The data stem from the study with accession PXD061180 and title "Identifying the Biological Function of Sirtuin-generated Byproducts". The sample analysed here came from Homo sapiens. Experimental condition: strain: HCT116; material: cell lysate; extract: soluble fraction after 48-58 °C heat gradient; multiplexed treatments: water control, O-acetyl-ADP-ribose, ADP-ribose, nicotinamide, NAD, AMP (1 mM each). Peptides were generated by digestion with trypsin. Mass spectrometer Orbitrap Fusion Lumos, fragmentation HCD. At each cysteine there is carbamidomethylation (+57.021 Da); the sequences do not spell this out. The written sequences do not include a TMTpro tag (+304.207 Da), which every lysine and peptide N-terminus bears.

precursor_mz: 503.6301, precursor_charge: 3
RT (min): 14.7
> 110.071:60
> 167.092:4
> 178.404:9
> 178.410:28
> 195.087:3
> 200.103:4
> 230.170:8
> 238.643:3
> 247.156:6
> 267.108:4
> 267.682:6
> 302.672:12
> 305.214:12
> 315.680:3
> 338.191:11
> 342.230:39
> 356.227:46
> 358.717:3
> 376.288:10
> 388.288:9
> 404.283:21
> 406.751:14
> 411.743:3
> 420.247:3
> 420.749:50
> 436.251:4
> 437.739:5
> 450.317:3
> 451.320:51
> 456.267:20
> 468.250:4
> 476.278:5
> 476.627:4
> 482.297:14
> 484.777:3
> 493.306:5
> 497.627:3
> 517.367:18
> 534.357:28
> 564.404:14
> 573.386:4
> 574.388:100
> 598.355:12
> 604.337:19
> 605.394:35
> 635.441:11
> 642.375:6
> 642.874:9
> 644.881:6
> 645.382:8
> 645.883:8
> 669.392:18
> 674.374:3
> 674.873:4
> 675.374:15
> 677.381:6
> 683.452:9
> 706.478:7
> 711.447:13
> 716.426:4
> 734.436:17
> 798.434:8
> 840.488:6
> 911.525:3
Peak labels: y(1) (451.320); y(2) (598.355); y(3) (669.392); y(4) (798.434); y(5)²⁺ (468.250); b(1) (404.283); b(2) (517.367); b(3) (574.388); b(4) (711.447); b(4)²⁺ (356.227); b(5) (840.488); b(5)²⁺ (420.749); b(6) (911.525); b(6)²⁺ (456.267); y(2)-CH4SO (534.357); y(3)-CH4SO (605.394); y(4)-CH4SO (734.436); y(5)-CH4SO²⁺ (436.251); b(5)-H2O²⁺ (411.743); a(1) (376.288); a(4) (683.452); precursor-CH4SO³⁺ (482.297); precursor-H2O³⁺ (497.627); internal-GH-CO (167.092); internal-GH (195.087); internal-HE (267.108); Imm-H (110.071); intact tag (305.214)
Suggested sequence: VLGHEAM(ox)K - near certain
Theoretical neutral mass: 1507.8678 Da; Explained intensity: 65%; Bonds covered: 7 of 7; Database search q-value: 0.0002; Protein match: Ubiquitin-like modifier-activating enzyme 1 (UBA1, P22314); Measured neutral mass: 1507.868 Da